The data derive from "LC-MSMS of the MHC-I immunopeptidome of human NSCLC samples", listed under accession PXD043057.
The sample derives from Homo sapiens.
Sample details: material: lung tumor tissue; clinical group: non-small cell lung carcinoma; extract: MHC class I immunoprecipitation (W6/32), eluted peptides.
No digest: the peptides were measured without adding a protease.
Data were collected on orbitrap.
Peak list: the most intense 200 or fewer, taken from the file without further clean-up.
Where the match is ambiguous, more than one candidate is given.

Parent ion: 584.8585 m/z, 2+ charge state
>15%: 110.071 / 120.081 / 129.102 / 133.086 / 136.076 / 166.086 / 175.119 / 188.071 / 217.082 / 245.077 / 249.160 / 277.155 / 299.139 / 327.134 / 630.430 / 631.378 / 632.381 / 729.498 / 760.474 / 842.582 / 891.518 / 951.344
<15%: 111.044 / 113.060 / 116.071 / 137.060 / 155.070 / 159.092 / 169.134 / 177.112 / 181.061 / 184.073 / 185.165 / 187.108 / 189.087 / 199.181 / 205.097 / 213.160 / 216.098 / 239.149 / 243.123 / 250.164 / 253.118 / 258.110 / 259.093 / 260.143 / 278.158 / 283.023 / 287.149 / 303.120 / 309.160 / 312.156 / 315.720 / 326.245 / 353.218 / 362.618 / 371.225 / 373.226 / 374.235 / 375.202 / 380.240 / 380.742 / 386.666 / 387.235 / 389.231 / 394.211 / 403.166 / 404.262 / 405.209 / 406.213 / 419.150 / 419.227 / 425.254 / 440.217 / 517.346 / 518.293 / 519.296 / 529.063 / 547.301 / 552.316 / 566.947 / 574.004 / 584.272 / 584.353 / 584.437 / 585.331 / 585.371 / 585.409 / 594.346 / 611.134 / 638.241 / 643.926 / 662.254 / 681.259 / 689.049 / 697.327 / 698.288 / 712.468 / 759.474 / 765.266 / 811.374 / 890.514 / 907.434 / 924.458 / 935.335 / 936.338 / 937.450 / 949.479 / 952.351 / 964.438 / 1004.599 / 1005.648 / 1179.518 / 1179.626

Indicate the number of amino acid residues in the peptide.
9 residues.

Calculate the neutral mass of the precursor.
From (m/z − 1.00728) × 2 we get 1167.702 Da.

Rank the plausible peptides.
{"YYIVLITKR": "99%"}

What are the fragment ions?
136.08: Y immonium
175.12: y1
299.14: a2
315.72: y5++
326.25: IVL internal
327.13: b2
387.24: y3-NH3
404.26: y3
440.22: b3
517.35: y4
630.43: y5
712.47: y6-NH3
729.50: y6
842.58: y7
1005.65: y8
Probably mixed in: YLMKILTER (2+), giving b2 277.16, y3 405.21, y4 518.29, y5 631.38, y6 759.47, y7 890.51